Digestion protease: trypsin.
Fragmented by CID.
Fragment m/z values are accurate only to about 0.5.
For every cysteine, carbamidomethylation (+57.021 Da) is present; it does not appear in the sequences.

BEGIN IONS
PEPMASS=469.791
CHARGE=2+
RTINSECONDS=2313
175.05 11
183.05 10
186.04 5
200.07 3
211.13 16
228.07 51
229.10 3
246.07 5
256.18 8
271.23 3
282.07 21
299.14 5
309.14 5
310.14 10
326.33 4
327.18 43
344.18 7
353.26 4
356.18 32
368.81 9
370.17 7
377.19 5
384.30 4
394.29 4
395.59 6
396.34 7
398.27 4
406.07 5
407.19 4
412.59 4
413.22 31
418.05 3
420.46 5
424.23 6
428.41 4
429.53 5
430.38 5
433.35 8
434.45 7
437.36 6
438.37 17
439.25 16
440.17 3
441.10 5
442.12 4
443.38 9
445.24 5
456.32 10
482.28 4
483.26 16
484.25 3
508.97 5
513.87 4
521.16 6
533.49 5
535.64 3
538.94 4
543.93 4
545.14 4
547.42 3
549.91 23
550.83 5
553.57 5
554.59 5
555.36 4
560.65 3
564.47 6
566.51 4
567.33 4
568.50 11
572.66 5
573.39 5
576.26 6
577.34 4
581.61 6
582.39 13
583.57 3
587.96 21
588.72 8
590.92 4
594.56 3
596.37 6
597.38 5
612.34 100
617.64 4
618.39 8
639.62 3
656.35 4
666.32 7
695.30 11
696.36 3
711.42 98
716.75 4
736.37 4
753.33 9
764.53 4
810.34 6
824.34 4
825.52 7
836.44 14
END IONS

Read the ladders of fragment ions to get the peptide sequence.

Precursor: m/z 469.791; charge: 2+; neutral mass: 937.567 Da.

y ions read from the C-terminal end; the starting point is water plus a proton (19.018):
y1 175.05: +156.03 = R
y2 246.07: +71.02 = A
y4 456.32: +210.25 = a mass that would fit L/I + P
y? 612.34: +156.02 = a mass that would fit R, or G + V
y? 711.42: +99.08 = V
y? 825.52: +114.10 = N
The gap from the last y ion to the whole peptide (MH+) is 113.05, which corresponds to L/I

Reading from the N-terminal end, the b series starts at a proton (1.007):
b2 228.07: +227.06 = a mass that would fit A + R, or K/Q + V, or L/I + N
b3 327.18: +99.11 = V
b? 483.26: +156.08 = a mass that would fit R, or G + V
b? 764.53: +281.27 = an unread stretch
Gap between the last b ion and the whole peptide (MH+, less water): 156.03 = R

That gives LNV<156.08><210.25>AR; these steps do not settle the rest. L = Leu or Ile.

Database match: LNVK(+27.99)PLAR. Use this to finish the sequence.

Gap 156.08 -> K(+27.99) (156.090)
Gap 210.25 -> PL (210.137)
The peptide's calculated mass is 937.571 Da.

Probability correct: 90%
Fragment matches: y1 at 175.05; a2 at 200.07; b2-NH3 at 211.13; b2 at 228.07; y2 at 246.07; a3 at 299.14; b3-H2O at 309.14; b3-NH3 at 310.14; b3 at 327.18; y6++ at 356.18; y7++ at 413.22; y4 at 456.32; b4 at 483.26; b4 isotope at 484.25; y5 at 612.34; y6 at 711.42; b7 at 764.53; y7 at 825.52